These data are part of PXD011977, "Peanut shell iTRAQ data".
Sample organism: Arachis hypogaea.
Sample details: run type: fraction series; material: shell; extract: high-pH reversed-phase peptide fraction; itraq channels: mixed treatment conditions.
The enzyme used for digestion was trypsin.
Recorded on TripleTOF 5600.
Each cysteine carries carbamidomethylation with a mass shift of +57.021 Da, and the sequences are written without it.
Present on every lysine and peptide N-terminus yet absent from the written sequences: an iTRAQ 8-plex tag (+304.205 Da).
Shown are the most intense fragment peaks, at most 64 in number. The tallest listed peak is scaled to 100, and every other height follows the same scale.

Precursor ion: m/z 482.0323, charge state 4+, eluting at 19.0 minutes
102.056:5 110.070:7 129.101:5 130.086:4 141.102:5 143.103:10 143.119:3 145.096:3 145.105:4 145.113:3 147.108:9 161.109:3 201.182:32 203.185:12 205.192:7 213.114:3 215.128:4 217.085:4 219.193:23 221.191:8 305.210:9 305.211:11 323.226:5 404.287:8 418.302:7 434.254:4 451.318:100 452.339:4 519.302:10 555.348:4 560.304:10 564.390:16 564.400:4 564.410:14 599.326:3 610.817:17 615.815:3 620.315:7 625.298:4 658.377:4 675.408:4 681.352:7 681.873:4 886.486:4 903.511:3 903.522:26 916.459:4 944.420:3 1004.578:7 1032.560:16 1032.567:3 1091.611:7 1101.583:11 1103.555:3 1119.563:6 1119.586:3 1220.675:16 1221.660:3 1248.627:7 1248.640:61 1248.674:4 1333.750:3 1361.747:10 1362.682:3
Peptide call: VDRLDESELLK
Conf.: 0.99
Runners-up: -
Chemical formula: C70[13C]14H145N21[15N]2O27; Monoisotopic mass: 1924.1091 Da; Share of listed intensity explained: 49%; Cleavages seen: 9 of 10; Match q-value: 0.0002; Neutral mass: 1924.100 Da
Fragment assignments:
102.056 5 E immonium
110.070 7 n/a
129.101 5 n/a
130.086 4 n/a
141.102 5 n/a
143.103 10 n/a
143.119 3 n/a
145.096 3 n/a
145.105 4 n/a
145.113 3 n/a
147.108 9 n/a
161.109 3 n/a
201.182 32 n/a
203.185 12 n/a
205.192 7 n/a
213.114 3 n/a
215.128 4 n/a
217.085 4 n/a
219.193 23 n/a
221.191 8 n/a
305.210 9 n/a
305.211 11 cleaved tag
323.226 5 n/a
404.287 8 b1
418.302 7 n/a
434.254 4 n/a
451.318 100 y1
452.339 4 n/a
519.302 10 b2
555.348 4 n/a
560.304 10 b7++
564.390 16 n/a
564.400 4 y2
564.410 14 n/a
599.326 3 n/a
610.817 17 n/a
615.815 3 b8-H2O++
620.315 7 n/a
625.298 4 n/a
658.377 4 b3-NH3
675.408 4 b3
681.352 7 b9++
681.873 4 n/a
886.486 4 b5-NH3
903.511 3 n/a
903.522 26 b5
916.459 4 n/a
944.420 3 n/a
1004.578 7 y6-H2O
1032.560 16 b6
1032.567 3 n/a
1091.611 7 n/a
1101.583 11 b7-H2O
1103.555 3 n/a
1119.563 6 n/a
1119.586 3 b7
1220.675 16 n/a
1221.660 3 n/a
1248.627 7 n/a
1248.640 61 b8
1248.674 4 n/a
1333.750 3 n/a
1361.747 10 b9
1362.682 3 n/a